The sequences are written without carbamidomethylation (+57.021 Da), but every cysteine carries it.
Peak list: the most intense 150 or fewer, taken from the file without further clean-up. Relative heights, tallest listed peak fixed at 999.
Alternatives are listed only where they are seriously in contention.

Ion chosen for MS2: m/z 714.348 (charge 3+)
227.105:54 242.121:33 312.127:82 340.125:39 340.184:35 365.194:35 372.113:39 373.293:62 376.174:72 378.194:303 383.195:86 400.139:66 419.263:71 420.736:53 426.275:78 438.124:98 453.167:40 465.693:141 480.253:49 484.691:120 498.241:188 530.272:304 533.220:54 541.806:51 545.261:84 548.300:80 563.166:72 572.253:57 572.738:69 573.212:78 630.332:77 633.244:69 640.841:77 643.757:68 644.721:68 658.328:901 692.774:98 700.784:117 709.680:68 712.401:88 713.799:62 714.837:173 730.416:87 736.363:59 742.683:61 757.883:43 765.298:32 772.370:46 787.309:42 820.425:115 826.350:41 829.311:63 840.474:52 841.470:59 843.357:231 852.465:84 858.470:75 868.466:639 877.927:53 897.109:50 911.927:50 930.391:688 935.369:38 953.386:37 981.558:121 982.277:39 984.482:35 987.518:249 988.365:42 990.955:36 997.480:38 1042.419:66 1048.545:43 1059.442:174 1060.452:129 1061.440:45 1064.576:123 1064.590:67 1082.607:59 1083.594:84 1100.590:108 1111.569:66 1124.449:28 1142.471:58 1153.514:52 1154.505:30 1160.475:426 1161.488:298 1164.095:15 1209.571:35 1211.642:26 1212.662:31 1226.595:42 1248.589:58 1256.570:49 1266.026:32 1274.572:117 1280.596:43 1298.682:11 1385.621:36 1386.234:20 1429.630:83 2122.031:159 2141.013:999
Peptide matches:
#1 RPEFQPLLTESESEHGER, confident, 99%
Elemental formula: C91H141N27O33; Bonds covered: 10 of 17; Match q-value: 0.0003; Stretches of unproven order: R1-F4, E12-S13, H15-R18
Fragment ions:
| m/z | ion |
|---|---|
| 227.105 | int PE |
| 365.194 | b3-H2O |
| 378.194 | b6^2+ |
| 465.693 | y8^2+ |
| 498.241 | y4 |
| 530.272 | b4 |
| 541.806 | b9^2+ |
| 630.332 | a5 |
| 640.841 | b11-H2O^2+ |
| 658.328 | b5 |
| 757.883 | b13^2+ |
| 840.474 | a7 |
| 843.357 | y7 |
| 868.466 | b7 |
| 930.391 | y8 |
| 981.558 | b8 |
| 1042.419 | y9-NH3 |
| 1059.442 | y9 |
| 1060.452 | y9 M+1 |
| 1064.590 | b9-H2O |
| 1082.607 | b9 |
| 1142.471 | y10-H2O |
| 1160.475 | y10 |
| 1161.488 | y10 M+1 |
| 1211.642 | b10 |
| 1298.682 | b11 |
| 2141.013 | precursor |

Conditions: Source organism: Mus musculus. The sample: material: sperm from caudal epididymis; time: 8 weeks old; multiplexed genotypes: Tmem232 knockout and wild type. Digested with trypsin. Tandem mass spectra were obtained on timsTOF Pro. Note that fragments of known charge are reported as if singly charged.